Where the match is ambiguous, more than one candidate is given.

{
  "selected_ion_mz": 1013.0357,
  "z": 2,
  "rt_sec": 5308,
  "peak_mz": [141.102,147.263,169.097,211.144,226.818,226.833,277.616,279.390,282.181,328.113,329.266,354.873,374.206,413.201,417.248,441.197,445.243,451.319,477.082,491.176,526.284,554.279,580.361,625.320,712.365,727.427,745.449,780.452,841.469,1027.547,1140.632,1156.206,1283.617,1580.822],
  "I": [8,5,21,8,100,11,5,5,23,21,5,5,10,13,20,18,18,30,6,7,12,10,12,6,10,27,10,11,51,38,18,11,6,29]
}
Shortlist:
- APLYPDDILWNFEK(+304.21)	0.99
PTMs: a TMTpro tag on K14 | Error: -0.6 ppm | Matched intensity: 63% | Precursor neutral mass: 2024.057 Da | Order not fixed by the main ion series: A1-P2, P5-I8
Peak identities: a2 141.102; b2 169.097; internal-PL 211.144; b3 282.181; internal-PDD 328.113; internal-PLY 374.206; a4 417.248; internal-PDDI 441.197; b4 445.243; y1 451.319; internal-YPDD 491.176; internal-PDDIL 554.279; y2 580.361; y3 727.427; y4 841.469; y5 1027.547; y6 1140.632; y10 1580.822

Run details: The proteins had been digested by trypsin. For these measurements the instrument was Orbitrap Fusion Lumos.